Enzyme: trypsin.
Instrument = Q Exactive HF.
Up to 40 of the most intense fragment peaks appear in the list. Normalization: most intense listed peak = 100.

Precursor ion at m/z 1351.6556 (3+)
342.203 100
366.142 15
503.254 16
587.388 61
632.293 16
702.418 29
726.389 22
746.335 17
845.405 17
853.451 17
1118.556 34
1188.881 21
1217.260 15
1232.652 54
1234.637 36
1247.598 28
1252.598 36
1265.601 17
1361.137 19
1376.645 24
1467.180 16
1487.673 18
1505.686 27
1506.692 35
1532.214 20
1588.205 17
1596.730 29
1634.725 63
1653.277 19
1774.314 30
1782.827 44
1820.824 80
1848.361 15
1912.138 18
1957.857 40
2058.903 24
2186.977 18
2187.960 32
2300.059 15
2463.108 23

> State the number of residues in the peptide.
The peptide is 32 residues long.

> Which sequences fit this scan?
- DILFPYIEENVKEYLQTHWEEEEC(cam)QQDVSLLR, firm

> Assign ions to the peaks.
342.203  b(3)
587.388  y(5)
632.293  internal PYIEE
702.418  y(6)
746.335  internal PYIEEN
1118.556  y(9)
1247.598  y(10)
1265.601  b(20)-H2O 2+
1376.645  y(11)
1467.180  y(23) 2+
1487.673  y(12)-H2O
1505.686  y(12)
1506.692  y(12) M+1
1634.725  y(13)
1774.314  b(28)-H2O 2+
1782.827  y(28) 2+
1820.824  y(14)
1957.857  y(15)
2058.903  y(16)
2186.977  y(17)
2300.059  y(18)
2463.108  y(19)